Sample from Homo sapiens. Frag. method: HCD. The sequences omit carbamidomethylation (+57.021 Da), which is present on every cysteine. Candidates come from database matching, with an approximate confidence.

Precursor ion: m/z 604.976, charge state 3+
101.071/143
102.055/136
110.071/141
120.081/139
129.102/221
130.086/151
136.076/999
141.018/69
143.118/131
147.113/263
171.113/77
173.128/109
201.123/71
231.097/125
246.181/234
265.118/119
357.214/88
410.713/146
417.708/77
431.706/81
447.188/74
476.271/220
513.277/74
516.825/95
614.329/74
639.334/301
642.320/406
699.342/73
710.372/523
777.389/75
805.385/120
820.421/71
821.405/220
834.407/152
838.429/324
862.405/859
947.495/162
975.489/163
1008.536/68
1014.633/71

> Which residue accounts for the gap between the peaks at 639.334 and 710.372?
Gap of 71.038 observed, consistent with residue mass 71.037 for alanine (A).

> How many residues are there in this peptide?
It has 16 residues.

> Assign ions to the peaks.
101.07 imm Q; 102.06 imm E; 129.10 y1-H2O+; 130.09 y1-NH3+; 136.08 imm Y; 143.12 int. LG-CO; 147.11 y1+; 171.11 int. LG; 231.10 int. TE; 246.18 y2+; 265.12 int. YT; 357.21 y3-H2O+; 410.71 y7-H2O++; 431.71 b8++; 476.27 y4+; 513.28 b5+; 614.33 a6+; 639.33 y5+; 642.32 b6+; 710.37 y6+; 777.39 a7+; 805.39 b7+; 820.42 y7-H2O+; 821.41 y7-NH3+; 834.41 a8+; 838.43 y7+; 862.41 b8+; 947.50 a9+; 975.49 b9+; 1008.54 y9+

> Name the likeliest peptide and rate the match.
GRELGEYGLQAYTEVK, 99%

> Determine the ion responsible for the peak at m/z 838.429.
Ion y7+ is the peak at m/z 838.429: the last 7 residues (QAYTEVK), charge 1+.